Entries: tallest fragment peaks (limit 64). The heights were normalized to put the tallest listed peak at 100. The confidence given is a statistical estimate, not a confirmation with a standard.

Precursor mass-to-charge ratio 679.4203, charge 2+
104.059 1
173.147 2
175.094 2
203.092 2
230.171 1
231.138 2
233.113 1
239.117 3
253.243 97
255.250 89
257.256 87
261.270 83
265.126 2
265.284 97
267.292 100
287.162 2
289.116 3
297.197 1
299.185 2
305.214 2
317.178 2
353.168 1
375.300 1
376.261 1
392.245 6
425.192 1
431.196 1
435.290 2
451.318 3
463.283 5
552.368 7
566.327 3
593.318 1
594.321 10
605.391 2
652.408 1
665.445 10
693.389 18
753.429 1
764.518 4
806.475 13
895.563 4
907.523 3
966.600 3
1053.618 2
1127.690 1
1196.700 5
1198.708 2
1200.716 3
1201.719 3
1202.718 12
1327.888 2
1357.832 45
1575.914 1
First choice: [TMTpro]-SAMVLTK[TMTpro] (confidence 90%)
Monoisotopic mass: 1356.8296 Da; Precursor error: -2.6 ppm; Explained intensity: 18%; Backbone bonds with an ion: 6 of 6; Observed mass: 1356.826 Da
Matched peaks: [(305.214, "tag ion"), (392.245, "b(1)"), (435.290, "a(2)"), (451.318, "y(1)"), (463.283, "b(2)"), (552.368, "y(2)"), (566.327, "a(3)"), (594.321, "b(3)"), (665.445, "y(3)"), (693.389, "b(4)"), (764.518, "y(4)"), (806.475, "b(5)"), (895.563, "y(5)"), (907.523, "b(6)"), (966.600, "y(6)"), (1357.832, "precursor")]

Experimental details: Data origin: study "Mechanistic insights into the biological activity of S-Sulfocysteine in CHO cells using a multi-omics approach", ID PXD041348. Source organism: Cricetulus griseus. Sample conditions: run type: fraction series; strain: CHO-K1 GS; material: cells; extract: tryptic peptides, high pH reversed-phase fraction; fraction: fraction 4. Enzyme used for proteolysis: trypsin. Acquisition instrument: timsTOF Pro.